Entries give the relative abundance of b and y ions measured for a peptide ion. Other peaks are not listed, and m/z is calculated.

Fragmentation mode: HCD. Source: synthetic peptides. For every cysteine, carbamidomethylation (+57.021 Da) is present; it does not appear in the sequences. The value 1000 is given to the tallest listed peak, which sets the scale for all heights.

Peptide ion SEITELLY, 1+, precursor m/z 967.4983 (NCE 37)
673.34	40 [b6];
560.26	140 [b5];
431.21	220 [b4];
330.17	340 [b3];
295.17	60 [y2];
217.08	1000 [b2];
182.08	40 [y1]

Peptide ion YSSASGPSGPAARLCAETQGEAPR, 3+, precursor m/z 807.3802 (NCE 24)
1129.03	90 [y23²⁺];
1118.49	20 [y10];
1085.52	270 [y22²⁺];
1042.00	180 [y21²⁺];
1033.46	20 [b12];
1006.48	880 [y20²⁺];
962.97	990 [y19²⁺];
958.46	30 [y9];
946.43	10 [b19²⁺];
934.46	1000 [y18²⁺];
887.42	30 [y8];
885.93	100 [y17²⁺];
842.42	270 [y16²⁺];
831.88	10 [b17²⁺];
813.90	280 [y15²⁺];
794.33	10 [b9];
765.38	20 [y14²⁺];
758.38	50 [y7];
737.31	20 [b8];
729.86	50 [y13²⁺];
694.34	50 [y12²⁺];
657.33	20 [y6];
553.23	60 [b6];
529.27	40 [y5];
496.20	70 [b5];
409.17	60 [b4];
343.21	50 [y3];
338.13	60 [b3];
272.17	10 [y2];
251.10	140 [b2]

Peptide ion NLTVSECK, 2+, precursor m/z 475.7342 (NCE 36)
836.42	20 [y7];
723.33	470 [y6];
622.29	300 [y5];
523.22	690 [y4];
436.19	130 [y3];
329.18	40 [b3];
307.14	1000 [y2];
228.13	210 [b2];
147.11	190 [y1]

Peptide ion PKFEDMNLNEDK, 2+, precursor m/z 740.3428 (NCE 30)
1382.63	40 [y11];
1333.57	70 [b11];
1254.53	1000 [y10];
1218.55	80 [b10];
1107.46	310 [y9];
978.42	220 [y8];
975.46	100 [b8];
863.39	220 [y7];
862.38	50 [b7];
748.33	60 [b6];
732.35	180 [y6];
691.82	520 [y11²⁺];
667.29	40 [b11²⁺];
618.31	100 [y5];
617.29	130 [b5];
505.23	180 [y4];
502.27	70 [b4];
391.18	60 [y3];
373.22	190 [b3];
262.14	200 [y2];
226.15	590 [b2];
147.11	110 [y1]

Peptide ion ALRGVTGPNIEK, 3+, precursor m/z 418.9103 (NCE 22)
866.48	40 [b9];
758.40	280 [y7];
657.36	820 [y6];
655.39	510 [b7];
600.34	840 [y5];
598.37	300 [b6];
592.34	150 [y11²⁺];
554.81	20 [b11²⁺];
535.80	200 [y10²⁺];
503.28	250 [y4];
497.32	700 [b5];
490.29	60 [b10²⁺];
433.75	60 [b9²⁺];
389.24	130 [y3];
379.71	470 [y7²⁺];
376.72	20 [b8²⁺];
341.23	30 [b3];
329.18	530 [y6²⁺];
328.20	230 [b7²⁺];
300.67	1000 [y5²⁺];
299.69	260 [b6²⁺];
276.16	80 [y2];
249.16	70 [b5²⁺];
185.13	30 [b2];
147.11	160 [y1]

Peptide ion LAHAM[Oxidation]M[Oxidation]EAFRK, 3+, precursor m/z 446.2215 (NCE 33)
1015.47	80 [y8];
944.43	40 [y7];
797.40	70 [y6];
687.30	50 [b6];
650.36	400 [y5];
612.29	200 [y10²⁺];
576.77	310 [y9²⁺];
540.26	270 [b5];
521.32	1000 [y4];
508.24	180 [y8²⁺];
472.72	70 [y7²⁺];
450.28	730 [y3];
408.67	70 [b7²⁺];
399.20	80 [y6²⁺];
393.22	420 [b4];
344.15	100 [b6²⁺];
322.19	540 [b3];
303.21	110 [y2];
270.63	220 [b5²⁺];
261.16	240 [y4²⁺];
225.64	50 [y3²⁺];
185.13	180 [b2];
147.11	70 [y1]

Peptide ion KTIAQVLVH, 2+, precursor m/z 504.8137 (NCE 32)
880.53	210 [y8];
853.55	130 [b8];
779.48	220 [y7];
754.48	120 [b7];
666.39	210 [y6];
641.40	130 [b6];
595.36	50 [y5];
542.33	60 [b5];
467.30	80 [y4];
368.23	120 [y3];
343.23	20 [b3];
255.15	220 [y2];
230.15	70 [b2];
156.08	1000 [y1]

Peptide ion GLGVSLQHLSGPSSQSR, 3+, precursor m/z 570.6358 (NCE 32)
1183.58	60 [y11];
1055.52	270 [y10];
918.46	390 [y9];
805.38	880 [y8];
792.44	10 [b8];
770.40	1000 [y15²⁺];
741.89	120 [y14²⁺];
718.35	390 [y7];
692.35	870 [y13²⁺];
661.33	210 [y6];
648.84	120 [y12²⁺];
592.29	90 [y11²⁺];
564.27	80 [y5];
528.27	380 [y10²⁺];
477.24	70 [y4];
414.23	10 [b5];
390.21	30 [y3];
359.68	20 [y7²⁺];
331.17	80 [y6²⁺];
327.20	50 [b4];
262.15	40 [y2];
228.13	390 [b3];
175.12	50 [y1];
171.11	440 [b2]

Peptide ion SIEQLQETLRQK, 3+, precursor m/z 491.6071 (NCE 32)
1015.59	340 [y8];
902.51	460 [y7];
774.45	480 [y6];
693.39	30 [y11²⁺];
645.40	310 [y5];
636.85	1000 [y10²⁺];
572.33	190 [y9²⁺];
544.36	120 [y4];
508.30	340 [y8²⁺];
458.22	20 [b4];
451.76	130 [y7²⁺];
431.27	130 [y3];
387.73	40 [y6²⁺];
330.17	20 [b3];
323.21	30 [y5²⁺];
275.17	40 [y2];
201.12	340 [b2];
147.11	70 [y1]

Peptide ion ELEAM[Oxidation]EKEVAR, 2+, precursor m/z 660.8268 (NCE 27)
1078.52	500 [y9];
1075.50	143 [b9];
949.48	536 [y8];
878.44	322 [y7];
731.40	571 [y6];
719.29	107 [b6];
602.36	428 [y5];
596.31	679 [y10²⁺];
539.76	929 [y9²⁺];
475.24	1000 [y8²⁺];
474.27	286 [y4];
439.72	179 [y7²⁺];
372.18	214 [b3];
345.22	250 [y3];
246.16	214 [y2];
243.13	428 [b2];
175.12	357 [y1]

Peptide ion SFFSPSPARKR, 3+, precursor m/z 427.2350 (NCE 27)
596.83	20 [y10²⁺];
523.30	1000 [y9²⁺];
449.76	410 [y8²⁺];
406.25	300 [y7²⁺];
382.18	20 [b3];
357.72	10 [y6²⁺];
314.21	20 [y5²⁺];
235.11	170 [b2];
175.12	60 [y1]